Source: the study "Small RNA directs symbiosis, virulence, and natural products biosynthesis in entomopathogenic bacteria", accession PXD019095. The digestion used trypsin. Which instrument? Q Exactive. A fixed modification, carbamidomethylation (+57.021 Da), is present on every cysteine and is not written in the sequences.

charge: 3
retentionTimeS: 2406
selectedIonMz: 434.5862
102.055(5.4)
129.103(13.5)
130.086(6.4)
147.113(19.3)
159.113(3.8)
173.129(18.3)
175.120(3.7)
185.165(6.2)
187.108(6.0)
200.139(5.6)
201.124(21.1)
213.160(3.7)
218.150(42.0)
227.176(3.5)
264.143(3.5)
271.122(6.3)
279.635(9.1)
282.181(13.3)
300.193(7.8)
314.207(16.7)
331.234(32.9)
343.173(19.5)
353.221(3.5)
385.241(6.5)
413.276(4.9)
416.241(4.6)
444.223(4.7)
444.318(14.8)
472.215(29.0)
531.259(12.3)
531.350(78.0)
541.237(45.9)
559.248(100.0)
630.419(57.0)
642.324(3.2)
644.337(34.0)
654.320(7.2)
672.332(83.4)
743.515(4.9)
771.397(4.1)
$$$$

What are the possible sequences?
RADESLVSIIAK, confident, 99%

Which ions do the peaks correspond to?
102.055 (imm. E) | 129.103 (y1-H2O) | 130.086 (y1-NH3) | 147.113 (y1) | 159.113 (int. VS-CO) | 185.165 (int. LV-CO) | 187.108 (int. VS) | 200.139 (y2-H2O) | 201.124 (y2-NH3) | 213.160 (int. LV) | 218.150 (y2) | 227.176 (int. II) | 271.122 (b5-H2O^2) | 282.181 (int. SLV-H2O) | 300.193 (int. SLV) | 314.207 (y3-NH3) | 331.234 (y3) | 343.173 (b3) | 385.241 (int. SIIA) | 413.276 (int. LVSI) | 444.223 (a4) | 444.318 (y4) | 472.215 (b4) | 531.259 (a5) | 531.350 (y5) | 541.237 (b5-H2O) | 559.248 (b5) | 630.419 (y6) | 644.337 (a6) | 654.320 (b6-H2O) | 672.332 (b6) | 771.397 (b7)

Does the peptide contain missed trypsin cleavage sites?
1, namely after R1.

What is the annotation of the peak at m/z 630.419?
That peak, m/z 630.419, is y6: the last 6 residues (VSIIAK), charge 1+.

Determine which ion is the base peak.
It is b5 at m/z 559.248: the first 5 residues (RADES), charge 1+.